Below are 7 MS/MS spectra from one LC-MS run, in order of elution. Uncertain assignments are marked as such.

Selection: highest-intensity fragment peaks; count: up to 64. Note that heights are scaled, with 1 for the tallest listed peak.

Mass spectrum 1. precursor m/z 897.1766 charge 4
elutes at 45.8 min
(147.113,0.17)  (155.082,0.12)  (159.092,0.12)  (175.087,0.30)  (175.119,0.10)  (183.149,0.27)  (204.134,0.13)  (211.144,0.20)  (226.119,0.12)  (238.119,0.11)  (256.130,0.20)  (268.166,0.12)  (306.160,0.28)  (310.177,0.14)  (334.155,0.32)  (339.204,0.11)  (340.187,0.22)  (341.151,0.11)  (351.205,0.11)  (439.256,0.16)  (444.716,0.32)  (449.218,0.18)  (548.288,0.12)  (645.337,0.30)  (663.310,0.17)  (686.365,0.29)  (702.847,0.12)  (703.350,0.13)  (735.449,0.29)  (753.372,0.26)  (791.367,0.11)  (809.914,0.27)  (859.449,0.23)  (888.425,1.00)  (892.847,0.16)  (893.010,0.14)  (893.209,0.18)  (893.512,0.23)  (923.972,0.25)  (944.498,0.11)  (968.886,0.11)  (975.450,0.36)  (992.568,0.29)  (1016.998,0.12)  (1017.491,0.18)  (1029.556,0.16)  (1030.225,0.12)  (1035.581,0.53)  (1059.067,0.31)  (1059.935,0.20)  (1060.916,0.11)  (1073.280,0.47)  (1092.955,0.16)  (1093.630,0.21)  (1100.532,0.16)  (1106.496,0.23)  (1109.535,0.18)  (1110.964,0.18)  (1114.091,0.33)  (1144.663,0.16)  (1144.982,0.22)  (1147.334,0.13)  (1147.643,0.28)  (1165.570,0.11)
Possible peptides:
1. FWC[Carbamidomethyl]TWQTDRGDKLPLGAPSLM[Oxidation]MSPQDVNMGK at M+3 (high, 85%)
2. none of these (very low, 15%)
Peak assignments:
(147.113,0.17)(y1)  (155.082,0.12)(n/a)  (159.092,0.12)(immonium W)  (175.087,0.30)(n/a)  (175.119,0.10)(n/a)  (183.149,0.27)(n/a)  (204.134,0.13)(y2)  (211.144,0.20)(n/a)  (226.119,0.12)(internal GAP)  (238.119,0.11)(internal APS-H2O)  (256.130,0.20)(internal APS)  (268.166,0.12)(internal PLG)  (306.160,0.28)(a2)  (310.177,0.14)(n/a)  (334.155,0.32)(b2)  (339.204,0.11)(internal PLGA)  (340.187,0.22)(n/a)  (341.151,0.11)(n/a)  (351.205,0.11)(n/a)  (439.256,0.16)(n/a)  (444.716,0.32)(y8++)  (449.218,0.18)(y4)  (548.288,0.12)(y5)  (645.337,0.30)(n/a)  (663.310,0.17)(y6)  (686.365,0.29)(n/a)  (702.847,0.12)(n/a)  (703.350,0.13)(n/a)  (735.449,0.29)(n/a)  (753.372,0.26)(n/a)  (791.367,0.11)(y7)  (809.914,0.27)(n/a)  (859.449,0.23)(n/a)  (888.425,1.00)(y8)  (892.847,0.16)(n/a)  (893.010,0.14)(n/a)  (893.209,0.18)(n/a)  (893.512,0.23)(n/a)  (923.972,0.25)(n/a)  (944.498,0.11)(n/a)  (968.886,0.11)(n/a)  (975.450,0.36)(y9)  (992.568,0.29)(n/a)  (1016.998,0.12)(b17++)  (1017.491,0.18)(b17++ 13C)  (1029.556,0.16)(n/a)  (1030.225,0.12)(n/a)  (1035.581,0.53)(n/a)  (1059.067,0.31)(n/a)  (1059.935,0.20)(n/a)  (1060.916,0.11)(n/a)  (1073.280,0.47)(n/a)  (1092.955,0.16)(n/a)  (1093.630,0.21)(n/a)  (1100.532,0.16)(n/a)  (1106.496,0.23)(y10)  (1109.535,0.18)(n/a)  (1110.964,0.18)(n/a)  (1114.091,0.33)(n/a)  (1144.663,0.16)(n/a)  (1144.982,0.22)(n/a)  (1147.334,0.13)(n/a)  (1147.643,0.28)(n/a)  (1165.570,0.11)(b20++)

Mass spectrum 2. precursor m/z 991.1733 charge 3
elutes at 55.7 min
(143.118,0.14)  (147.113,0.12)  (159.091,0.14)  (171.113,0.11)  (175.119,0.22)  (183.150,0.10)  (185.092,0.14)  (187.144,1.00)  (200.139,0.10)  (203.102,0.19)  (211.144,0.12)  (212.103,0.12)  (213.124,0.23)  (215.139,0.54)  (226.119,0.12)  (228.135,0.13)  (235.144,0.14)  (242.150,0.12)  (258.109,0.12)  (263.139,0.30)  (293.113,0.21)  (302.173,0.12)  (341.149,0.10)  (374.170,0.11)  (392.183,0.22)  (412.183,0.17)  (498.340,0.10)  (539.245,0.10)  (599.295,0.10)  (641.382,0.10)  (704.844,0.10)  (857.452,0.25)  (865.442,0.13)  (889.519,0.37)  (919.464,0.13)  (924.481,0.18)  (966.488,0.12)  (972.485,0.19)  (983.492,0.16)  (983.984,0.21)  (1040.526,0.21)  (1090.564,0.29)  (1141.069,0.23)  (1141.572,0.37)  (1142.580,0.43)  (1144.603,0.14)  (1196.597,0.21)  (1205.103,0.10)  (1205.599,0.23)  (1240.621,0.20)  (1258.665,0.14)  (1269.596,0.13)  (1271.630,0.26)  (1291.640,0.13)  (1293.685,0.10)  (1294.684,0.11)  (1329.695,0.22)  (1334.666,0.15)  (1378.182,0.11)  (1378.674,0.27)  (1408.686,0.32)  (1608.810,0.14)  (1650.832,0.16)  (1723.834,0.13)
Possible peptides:
1. TLSSTAQTTIEIDSLHEGIDFYATISR at M+2 (very high, 99%)
Peak assignments:
(143.118,0.14)(internal GI-CO)  (147.113,0.12)(n/a)  (159.091,0.14)(n/a)  (171.113,0.11)(internal GI)  (175.119,0.22)(y1)  (183.150,0.10)(n/a)  (185.092,0.14)(internal TT-H2O)  (187.144,1.00)(a2)  (200.139,0.10)(n/a)  (203.102,0.19)(internal TT)  (211.144,0.12)(n/a)  (212.103,0.12)(n/a)  (213.124,0.23)(n/a)  (215.139,0.54)(b2)  (226.119,0.12)(n/a)  (228.135,0.13)(n/a)  (235.144,0.14)(n/a)  (242.150,0.12)(n/a)  (258.109,0.12)(n/a)  (263.139,0.30)(n/a)  (293.113,0.21)(n/a)  (302.173,0.12)(b3)  (341.149,0.10)(n/a)  (374.170,0.11)(n/a)  (392.183,0.22)(n/a)  (412.183,0.17)(n/a)  (498.340,0.10)(n/a)  (539.245,0.10)(n/a)  (599.295,0.10)(n/a)  (641.382,0.10)(n/a)  (704.844,0.10)(y12++)  (857.452,0.25)(y7)  (865.442,0.13)(n/a)  (889.519,0.37)(n/a)  (919.464,0.13)(n/a)  (924.481,0.18)(n/a)  (966.488,0.12)(n/a)  (972.485,0.19)(y8)  (983.492,0.16)(y17++)  (983.984,0.21)(y17++ 13C)  (1040.526,0.21)(n/a)  (1090.564,0.29)(y19++)  (1141.069,0.23)(y20++)  (1141.572,0.37)(y20++ 13C)  (1142.580,0.43)(y10)  (1144.603,0.14)(n/a)  (1196.597,0.21)(y21-NH3++)  (1205.103,0.10)(y21++)  (1205.599,0.23)(y21++ 13C)  (1240.621,0.20)(y22++)  (1258.665,0.14)(n/a)  (1269.596,0.13)(n/a)  (1271.630,0.26)(y11)  (1291.640,0.13)(n/a)  (1293.685,0.10)(n/a)  (1294.684,0.11)(n/a)  (1329.695,0.22)(n/a)  (1334.666,0.15)(y24++)  (1378.182,0.11)(y25++)  (1378.674,0.27)(y25++ 13C)  (1408.686,0.32)(y12)  (1608.810,0.14)(y14)  (1650.832,0.16)(n/a)  (1723.834,0.13)(y15)

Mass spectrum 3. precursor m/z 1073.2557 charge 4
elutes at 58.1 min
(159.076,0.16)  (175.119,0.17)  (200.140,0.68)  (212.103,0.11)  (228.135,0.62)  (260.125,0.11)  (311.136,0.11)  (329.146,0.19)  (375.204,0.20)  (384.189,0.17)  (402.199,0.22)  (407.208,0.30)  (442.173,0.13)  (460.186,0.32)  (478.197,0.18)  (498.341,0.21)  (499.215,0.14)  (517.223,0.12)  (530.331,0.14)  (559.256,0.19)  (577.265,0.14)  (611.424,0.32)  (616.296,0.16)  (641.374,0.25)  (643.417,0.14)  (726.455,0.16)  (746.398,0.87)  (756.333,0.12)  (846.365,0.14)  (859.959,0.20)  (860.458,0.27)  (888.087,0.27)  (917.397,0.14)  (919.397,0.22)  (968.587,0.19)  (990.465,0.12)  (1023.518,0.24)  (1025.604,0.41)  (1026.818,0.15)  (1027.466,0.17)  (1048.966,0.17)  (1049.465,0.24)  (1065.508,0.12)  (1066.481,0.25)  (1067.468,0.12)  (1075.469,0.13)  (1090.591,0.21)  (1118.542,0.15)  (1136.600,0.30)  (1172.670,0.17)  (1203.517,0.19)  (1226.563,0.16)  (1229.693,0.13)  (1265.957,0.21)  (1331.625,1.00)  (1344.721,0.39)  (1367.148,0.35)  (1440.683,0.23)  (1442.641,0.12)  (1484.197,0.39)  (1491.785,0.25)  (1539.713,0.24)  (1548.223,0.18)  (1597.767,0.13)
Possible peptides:
1. TGTSMVDTAASAVQSFAPINQIHQHLC[Carbamidomethyl]AFHFYAYDMTR at M+3 (high, 90%)
Peak assignments:
(159.076,0.16)(b2)  (175.119,0.17)(y1)  (200.140,0.68)(internal VQ-CO)  (212.103,0.11)(n/a)  (228.135,0.62)(internal VQ)  (260.125,0.11)(b3)  (311.136,0.11)(n/a)  (329.146,0.19)(b4-H2O)  (375.204,0.20)(n/a)  (384.189,0.17)(n/a)  (402.199,0.22)(n/a)  (407.208,0.30)(y3)  (442.173,0.13)(n/a)  (460.186,0.32)(b5-H2O)  (478.197,0.18)(b5)  (498.341,0.21)(n/a)  (499.215,0.14)(n/a)  (517.223,0.12)(n/a)  (530.331,0.14)(n/a)  (559.256,0.19)(b6-H2O)  (577.265,0.14)(b6)  (611.424,0.32)(n/a)  (616.296,0.16)(n/a)  (641.374,0.25)(n/a)  (643.417,0.14)(n/a)  (726.455,0.16)(n/a)  (746.398,0.87)(n/a)  (756.333,0.12)(y6)  (846.365,0.14)(b9-H2O)  (859.959,0.20)(n/a)  (860.458,0.27)(n/a)  (888.087,0.27)(y21+++)  (917.397,0.14)(b10-H2O)  (919.397,0.22)(y7)  (968.587,0.19)(n/a)  (990.465,0.12)(n/a)  (1023.518,0.24)(n/a)  (1025.604,0.41)(n/a)  (1026.818,0.15)(n/a)  (1027.466,0.17)(n/a)  (1048.966,0.17)(y16++)  (1049.465,0.24)(y16++ 13C)  (1065.508,0.12)(y26+++)  (1066.481,0.25)(n/a)  (1067.468,0.12)(n/a)  (1075.469,0.13)(b12-H2O)  (1090.591,0.21)(n/a)  (1118.542,0.15)(n/a)  (1136.600,0.30)(n/a)  (1172.670,0.17)(n/a)  (1203.517,0.19)(y9)  (1226.563,0.16)(y19++)  (1229.693,0.13)(n/a)  (1265.957,0.21)(n/a)  (1331.625,1.00)(y21++)  (1344.721,0.39)(n/a)  (1367.148,0.35)(y22++)  (1440.683,0.23)(y23++)  (1442.641,0.12)(n/a)  (1484.197,0.39)(y24++)  (1491.785,0.25)(n/a)  (1539.713,0.24)(y25-NH3++)  (1548.223,0.18)(y25++)  (1597.767,0.13)(y26++)

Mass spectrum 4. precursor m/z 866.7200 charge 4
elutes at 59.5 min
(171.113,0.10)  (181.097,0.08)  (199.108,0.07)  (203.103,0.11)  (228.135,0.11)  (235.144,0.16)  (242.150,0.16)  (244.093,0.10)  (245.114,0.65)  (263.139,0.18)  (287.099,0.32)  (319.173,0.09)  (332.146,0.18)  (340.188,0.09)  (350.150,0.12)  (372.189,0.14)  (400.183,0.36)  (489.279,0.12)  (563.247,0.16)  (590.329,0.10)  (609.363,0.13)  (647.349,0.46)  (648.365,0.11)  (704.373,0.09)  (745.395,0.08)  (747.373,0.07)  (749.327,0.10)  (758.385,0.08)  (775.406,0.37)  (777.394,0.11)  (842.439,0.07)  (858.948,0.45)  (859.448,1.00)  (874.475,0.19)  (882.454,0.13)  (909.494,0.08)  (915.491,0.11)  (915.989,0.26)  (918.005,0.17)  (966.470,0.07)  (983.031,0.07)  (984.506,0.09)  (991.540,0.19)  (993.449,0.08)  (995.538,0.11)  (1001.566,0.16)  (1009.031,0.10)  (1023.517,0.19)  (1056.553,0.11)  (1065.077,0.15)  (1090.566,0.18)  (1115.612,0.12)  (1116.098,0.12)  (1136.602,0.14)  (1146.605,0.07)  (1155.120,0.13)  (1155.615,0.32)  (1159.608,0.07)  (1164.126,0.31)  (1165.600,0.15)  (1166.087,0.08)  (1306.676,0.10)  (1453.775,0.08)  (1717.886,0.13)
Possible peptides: unidentified

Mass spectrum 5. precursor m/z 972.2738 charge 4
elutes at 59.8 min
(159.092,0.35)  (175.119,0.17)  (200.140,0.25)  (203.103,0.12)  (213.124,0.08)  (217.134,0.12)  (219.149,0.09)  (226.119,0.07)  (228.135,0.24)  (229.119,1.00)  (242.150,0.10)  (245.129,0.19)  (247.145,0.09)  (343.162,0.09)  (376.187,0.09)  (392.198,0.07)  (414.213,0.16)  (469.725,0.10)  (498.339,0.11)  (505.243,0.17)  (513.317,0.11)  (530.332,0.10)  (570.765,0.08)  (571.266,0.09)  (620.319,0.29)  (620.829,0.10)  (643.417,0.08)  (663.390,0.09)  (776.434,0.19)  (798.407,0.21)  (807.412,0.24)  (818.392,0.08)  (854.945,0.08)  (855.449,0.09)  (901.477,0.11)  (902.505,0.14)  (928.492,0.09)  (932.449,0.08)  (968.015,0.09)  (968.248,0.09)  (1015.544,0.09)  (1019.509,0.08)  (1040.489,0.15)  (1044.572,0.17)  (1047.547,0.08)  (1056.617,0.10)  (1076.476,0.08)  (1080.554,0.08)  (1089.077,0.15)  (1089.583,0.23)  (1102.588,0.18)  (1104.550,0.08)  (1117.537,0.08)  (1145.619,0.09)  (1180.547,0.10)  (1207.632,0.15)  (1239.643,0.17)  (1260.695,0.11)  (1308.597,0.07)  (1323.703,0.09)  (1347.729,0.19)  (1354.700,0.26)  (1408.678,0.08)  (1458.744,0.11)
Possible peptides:
1. MIYRPDNGEILGVHIFGLHAADLIHEASNAIALGTR at M+1 (high, 90%)
Peak assignments:
(159.092,0.35)(n/a)  (175.119,0.17)(y1)  (200.140,0.25)(n/a)  (203.103,0.12)(n/a)  (213.124,0.08)(n/a)  (217.134,0.12)(a2)  (219.149,0.09)(n/a)  (226.119,0.07)(n/a)  (228.135,0.24)(n/a)  (229.119,1.00)(n/a)  (242.150,0.10)(internal ALG)  (245.129,0.19)(b2)  (247.145,0.09)(n/a)  (343.162,0.09)(n/a)  (376.187,0.09)(n/a)  (392.198,0.07)(n/a)  (414.213,0.16)(n/a)  (469.725,0.10)(n/a)  (498.339,0.11)(n/a)  (505.243,0.17)(n/a)  (513.317,0.11)(n/a)  (530.332,0.10)(n/a)  (570.765,0.08)(n/a)  (571.266,0.09)(n/a)  (620.319,0.29)(y12++)  (620.829,0.10)(n/a)  (643.417,0.08)(n/a)  (663.390,0.09)(n/a)  (776.434,0.19)(n/a)  (798.407,0.21)(b14++)  (807.412,0.24)(b22+++)  (818.392,0.08)(n/a)  (854.945,0.08)(b15++)  (855.449,0.09)(b15++ 13C)  (901.477,0.11)(n/a)  (902.505,0.14)(y9)  (928.492,0.09)(n/a)  (932.449,0.08)(n/a)  (968.015,0.09)(n/a)  (968.248,0.09)(n/a)  (1015.544,0.09)(y20++)  (1019.509,0.08)(n/a)  (1040.489,0.15)(n/a)  (1044.572,0.17)(n/a)  (1047.547,0.08)(n/a)  (1056.617,0.10)(n/a)  (1076.476,0.08)(b9)  (1080.554,0.08)(y21-NH3++)  (1089.077,0.15)(y21++)  (1089.583,0.23)(y21++ 13C)  (1102.588,0.18)(y11)  (1104.550,0.08)(n/a)  (1117.537,0.08)(n/a)  (1145.619,0.09)(y22++)  (1180.547,0.10)(n/a)  (1207.632,0.15)(n/a)  (1239.643,0.17)(y12)  (1260.695,0.11)(n/a)  (1308.597,0.07)(n/a)  (1323.703,0.09)(b24++)  (1347.729,0.19)(n/a)  (1354.700,0.26)(n/a)  (1408.678,0.08)(n/a)  (1458.744,0.11)(b13)

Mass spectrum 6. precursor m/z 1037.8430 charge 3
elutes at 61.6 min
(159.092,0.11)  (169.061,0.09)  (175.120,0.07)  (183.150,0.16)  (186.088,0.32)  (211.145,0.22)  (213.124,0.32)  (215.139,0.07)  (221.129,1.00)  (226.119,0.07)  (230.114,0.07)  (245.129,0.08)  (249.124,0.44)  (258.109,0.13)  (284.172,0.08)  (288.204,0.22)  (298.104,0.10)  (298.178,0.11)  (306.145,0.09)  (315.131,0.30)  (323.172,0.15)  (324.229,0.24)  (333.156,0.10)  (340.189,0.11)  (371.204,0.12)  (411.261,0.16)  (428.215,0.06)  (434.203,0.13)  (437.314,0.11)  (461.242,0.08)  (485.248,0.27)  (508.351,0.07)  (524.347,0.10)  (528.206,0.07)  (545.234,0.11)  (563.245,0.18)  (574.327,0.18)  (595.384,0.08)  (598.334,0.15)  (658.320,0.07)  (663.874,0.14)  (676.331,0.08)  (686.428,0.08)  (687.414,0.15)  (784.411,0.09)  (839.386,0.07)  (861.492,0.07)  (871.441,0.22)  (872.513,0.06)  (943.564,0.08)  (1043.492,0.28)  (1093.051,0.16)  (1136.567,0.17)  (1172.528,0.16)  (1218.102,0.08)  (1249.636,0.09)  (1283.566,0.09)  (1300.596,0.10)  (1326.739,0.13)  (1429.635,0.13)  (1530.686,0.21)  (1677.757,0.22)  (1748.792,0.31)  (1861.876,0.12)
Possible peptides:
1. TFGQEIYSPLLIAFTEQEGDSWINSHK at M+1 (very high, 99%)
Peak assignments:
(159.092,0.11)(immonium W)  (169.061,0.09)(n/a)  (175.120,0.07)(n/a)  (183.150,0.16)(internal PL-CO)  (186.088,0.32)(internal GQ)  (211.145,0.22)(internal PL)  (213.124,0.32)(n/a)  (215.139,0.07)(n/a)  (221.129,1.00)(a2)  (226.119,0.07)(n/a)  (230.114,0.07)(internal QE-CO)  (245.129,0.08)(n/a)  (249.124,0.44)(b2)  (258.109,0.13)(internal QE)  (284.172,0.08)(y2)  (288.204,0.22)(n/a)  (298.104,0.10)(n/a)  (298.178,0.11)(internal SPL)  (306.145,0.09)(b3)  (315.131,0.30)(internal GQE)  (323.172,0.15)(n/a)  (324.229,0.24)(internal PLL)  (333.156,0.10)(internal FGQ)  (340.189,0.11)(n/a)  (371.204,0.12)(y3)  (411.261,0.16)(internal SPLL)  (428.215,0.06)(internal GQEI)  (434.203,0.13)(b4)  (437.314,0.11)(internal PLLI)  (461.242,0.08)(internal IYSP)  (485.248,0.27)(y4)  (508.351,0.07)(internal PLLIA)  (524.347,0.10)(n/a)  (528.206,0.07)(n/a)  (545.234,0.11)(b5-H2O)  (563.245,0.18)(b5)  (574.327,0.18)(n/a)  (595.384,0.08)(n/a)  (598.334,0.15)(y5)  (658.320,0.07)(b6-H2O)  (663.874,0.14)(n/a)  (676.331,0.08)(b6)  (686.428,0.08)(n/a)  (687.414,0.15)(n/a)  (784.411,0.09)(y6)  (839.386,0.07)(b7)  (861.492,0.07)(n/a)  (871.441,0.22)(y7)  (872.513,0.06)(n/a)  (943.564,0.08)(n/a)  (1043.492,0.28)(y9)  (1093.051,0.16)(y19++)  (1136.567,0.17)(b10)  (1172.528,0.16)(y10)  (1218.102,0.08)(y21++)  (1249.636,0.09)(b11)  (1283.566,0.09)(y11-NH3)  (1300.596,0.10)(y11)  (1326.739,0.13)(n/a)  (1429.635,0.13)(y12)  (1530.686,0.21)(y13)  (1677.757,0.22)(y14)  (1748.792,0.31)(y15)  (1861.876,0.12)(y16)

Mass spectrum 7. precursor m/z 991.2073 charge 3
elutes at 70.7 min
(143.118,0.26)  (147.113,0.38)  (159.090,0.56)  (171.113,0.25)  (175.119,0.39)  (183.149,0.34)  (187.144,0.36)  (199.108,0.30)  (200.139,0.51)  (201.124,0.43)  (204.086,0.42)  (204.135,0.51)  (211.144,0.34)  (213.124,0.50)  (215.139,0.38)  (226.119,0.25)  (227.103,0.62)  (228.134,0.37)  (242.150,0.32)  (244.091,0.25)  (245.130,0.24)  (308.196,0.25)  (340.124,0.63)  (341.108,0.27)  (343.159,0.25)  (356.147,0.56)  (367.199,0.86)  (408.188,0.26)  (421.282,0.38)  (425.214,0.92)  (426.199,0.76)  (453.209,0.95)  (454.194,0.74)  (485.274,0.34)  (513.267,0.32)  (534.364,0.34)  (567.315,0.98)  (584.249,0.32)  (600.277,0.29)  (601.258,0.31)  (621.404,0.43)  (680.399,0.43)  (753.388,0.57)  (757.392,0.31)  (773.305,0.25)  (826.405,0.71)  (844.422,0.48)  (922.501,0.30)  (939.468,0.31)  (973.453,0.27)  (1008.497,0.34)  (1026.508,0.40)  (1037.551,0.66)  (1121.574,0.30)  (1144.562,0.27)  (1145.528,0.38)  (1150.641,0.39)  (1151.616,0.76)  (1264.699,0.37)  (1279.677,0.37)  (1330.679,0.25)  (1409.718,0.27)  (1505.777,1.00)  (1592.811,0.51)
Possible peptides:
1. VAGDGILMSPPLIISPEEIDELISIYGK at M+2 (very high, 99%)
Peak assignments:
(143.118,0.26)(a2)  (147.113,0.38)(y1)  (159.090,0.56)(n/a)  (171.113,0.25)(b2)  (175.119,0.39)(n/a)  (183.149,0.34)(internal PL-CO)  (187.144,0.36)(n/a)  (199.108,0.30)(internal PE-CO)  (200.139,0.51)(a3)  (201.124,0.43)(internal IS)  (204.086,0.42)(n/a)  (204.135,0.51)(y2)  (211.144,0.34)(internal PL)  (213.124,0.50)(n/a)  (215.139,0.38)(n/a)  (226.119,0.25)(n/a)  (227.103,0.62)(internal PE)  (228.134,0.37)(b3)  (242.150,0.32)(n/a)  (244.091,0.25)(internal AGD)  (245.130,0.24)(internal LM)  (308.196,0.25)(internal PPL)  (340.124,0.63)(n/a)  (341.108,0.27)(n/a)  (343.159,0.25)(b4)  (356.147,0.56)(internal PEE)  (367.199,0.86)(y3)  (408.188,0.26)(n/a)  (421.282,0.38)(internal PPLI)  (425.214,0.92)(n/a)  (426.199,0.76)(n/a)  (453.209,0.95)(n/a)  (454.194,0.74)(n/a)  (485.274,0.34)(a6)  (513.267,0.32)(b6)  (534.364,0.34)(internal PPLII)  (567.315,0.98)(y5)  (584.249,0.32)(n/a)  (600.277,0.29)(n/a)  (601.258,0.31)(n/a)  (621.404,0.43)(n/a)  (680.399,0.43)(y6)  (753.388,0.57)(y13++)  (757.392,0.31)(b8)  (773.305,0.25)(n/a)  (826.405,0.71)(n/a)  (844.422,0.48)(b9)  (922.501,0.30)(n/a)  (939.468,0.31)(n/a)  (973.453,0.27)(n/a)  (1008.497,0.34)(n/a)  (1026.508,0.40)(n/a)  (1037.551,0.66)(y9)  (1121.574,0.30)(n/a)  (1144.562,0.27)(n/a)  (1145.528,0.38)(n/a)  (1150.641,0.39)(y10)  (1151.616,0.76)(b12)  (1264.699,0.37)(b13)  (1279.677,0.37)(y11)  (1330.679,0.25)(n/a)  (1409.718,0.27)(n/a)  (1505.777,1.00)(y13)  (1592.811,0.51)(y14)

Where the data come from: Origin (species): Arabidopsis thaliana. Sample details: strain: Columbia-0; material: germinating seeds; genotype: wild type; extract: total protein, chloroform/methanol precipitation, tryptic digest. The protease used was trypsin. Mass spectrometer Q Exactive HF, fragmentation HCD.